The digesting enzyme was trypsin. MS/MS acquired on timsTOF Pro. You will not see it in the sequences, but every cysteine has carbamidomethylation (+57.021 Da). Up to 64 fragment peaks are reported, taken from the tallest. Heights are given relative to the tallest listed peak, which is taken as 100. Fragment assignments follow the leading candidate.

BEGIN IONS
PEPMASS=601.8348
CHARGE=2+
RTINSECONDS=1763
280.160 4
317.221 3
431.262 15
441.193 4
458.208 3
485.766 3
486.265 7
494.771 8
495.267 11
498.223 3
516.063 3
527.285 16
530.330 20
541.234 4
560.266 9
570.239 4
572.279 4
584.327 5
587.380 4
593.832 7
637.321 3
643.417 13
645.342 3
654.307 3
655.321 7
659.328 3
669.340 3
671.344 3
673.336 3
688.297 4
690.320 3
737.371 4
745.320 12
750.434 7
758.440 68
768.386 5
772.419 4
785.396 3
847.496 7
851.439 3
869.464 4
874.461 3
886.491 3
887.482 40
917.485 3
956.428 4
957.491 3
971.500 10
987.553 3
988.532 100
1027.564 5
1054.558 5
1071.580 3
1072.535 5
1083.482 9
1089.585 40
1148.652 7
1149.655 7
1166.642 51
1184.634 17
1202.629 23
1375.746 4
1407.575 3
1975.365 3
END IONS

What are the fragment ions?
317.221 = y3 | 431.262 = y4 | 485.766 = y9-H2O++ | 486.265 = y9-NH3++ | 494.771 = y9++ | 530.330 = y5 | 560.266 = b5 | 643.417 = y6 | 655.321 = b6-H2O | 673.336 = b6 | 758.440 = y7 | 772.419 = b7 | 869.464 = y8-H2O | 887.482 = y8 | 971.500 = y9-NH3 | 988.532 = y9 | 1071.580 = y10-H2O | 1072.535 = y10-NH3 | 1089.585 = y10

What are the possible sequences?
1. LTTEDLVNLGK: 99%